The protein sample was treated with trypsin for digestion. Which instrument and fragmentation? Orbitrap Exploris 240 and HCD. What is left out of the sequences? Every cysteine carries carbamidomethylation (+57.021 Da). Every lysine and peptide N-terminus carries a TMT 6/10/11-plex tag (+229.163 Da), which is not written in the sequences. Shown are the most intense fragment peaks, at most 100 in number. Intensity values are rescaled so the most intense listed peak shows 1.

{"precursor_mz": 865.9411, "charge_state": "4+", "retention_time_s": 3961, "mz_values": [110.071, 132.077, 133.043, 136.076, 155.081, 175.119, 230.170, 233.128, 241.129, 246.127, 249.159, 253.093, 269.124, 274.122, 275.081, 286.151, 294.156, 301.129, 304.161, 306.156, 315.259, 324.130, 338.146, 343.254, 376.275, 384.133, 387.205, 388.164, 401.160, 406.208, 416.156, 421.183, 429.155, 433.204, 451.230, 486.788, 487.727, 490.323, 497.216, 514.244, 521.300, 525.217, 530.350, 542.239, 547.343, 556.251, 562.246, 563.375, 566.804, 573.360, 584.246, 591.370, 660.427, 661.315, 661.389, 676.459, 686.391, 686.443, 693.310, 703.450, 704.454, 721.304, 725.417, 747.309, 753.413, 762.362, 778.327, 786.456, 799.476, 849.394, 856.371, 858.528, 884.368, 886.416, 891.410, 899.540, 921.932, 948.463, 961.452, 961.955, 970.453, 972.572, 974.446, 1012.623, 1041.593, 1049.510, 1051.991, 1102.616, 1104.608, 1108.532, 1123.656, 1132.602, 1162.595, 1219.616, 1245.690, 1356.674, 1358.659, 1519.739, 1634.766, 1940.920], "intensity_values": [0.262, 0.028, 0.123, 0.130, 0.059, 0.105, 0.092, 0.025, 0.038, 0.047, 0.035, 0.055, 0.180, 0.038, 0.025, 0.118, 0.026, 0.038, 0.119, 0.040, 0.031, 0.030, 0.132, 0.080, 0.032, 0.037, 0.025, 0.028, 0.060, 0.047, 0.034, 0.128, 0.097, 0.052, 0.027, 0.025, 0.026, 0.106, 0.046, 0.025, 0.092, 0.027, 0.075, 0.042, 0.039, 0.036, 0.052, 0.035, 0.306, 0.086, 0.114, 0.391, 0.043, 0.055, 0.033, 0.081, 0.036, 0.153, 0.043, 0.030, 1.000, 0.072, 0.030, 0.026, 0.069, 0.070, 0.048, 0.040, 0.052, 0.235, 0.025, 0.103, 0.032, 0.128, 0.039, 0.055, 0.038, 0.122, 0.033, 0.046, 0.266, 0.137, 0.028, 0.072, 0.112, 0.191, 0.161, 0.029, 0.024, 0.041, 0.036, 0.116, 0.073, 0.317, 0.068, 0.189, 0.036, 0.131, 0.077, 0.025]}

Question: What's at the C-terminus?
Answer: R (arginine).

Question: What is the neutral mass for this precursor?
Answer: 3459.735 Da, from (m/z − 1.00728) × 4.

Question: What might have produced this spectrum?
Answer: IFTLPGNCLIYPAHDYHGLTVSTVEEER
Reliability: 99%
Lower-ranked matches: -

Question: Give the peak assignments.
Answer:
110.071  immonium H
133.043  immonium C(cam)
136.076  immonium Y
155.081  internal PG
175.119  y1
230.170  whole tag
246.127  internal CL-CO
253.093  internal HD
269.124  internal PGN
274.122  internal CL
275.081  internal NC
286.151  y2-H2O
301.129  internal YH
304.161  y2
306.156  internal PAH
315.259  a1
324.130  internal AHD
343.254  b1
387.205  internal CLI
388.164  internal NCL
416.156  internal HDY
421.183  internal PAHD
429.155  internal PGNC
433.204  y3
490.323  b2
542.239  internal PGNCL
562.246  y4
563.375  a3
573.360  b3-H2O
584.246  internal PAHDY
591.370  b3
661.315  y5
676.459  a4
686.443  b4-H2O
704.454  b4
721.304  internal PAHDYH
762.362  y6
849.394  y7
858.528  b6
886.416  y15++
921.932  y16++
948.463  y8
961.452  y17-H2O++
961.955  y17-NH3++
970.453  y17++
972.572  b7
1049.510  y9
1051.991  y18++
1104.608  a8
1108.532  y19++
1132.602  b8
1162.595  y10
1219.616  y11
1245.690  b9
1356.674  y12
1519.739  y13
1634.766  y14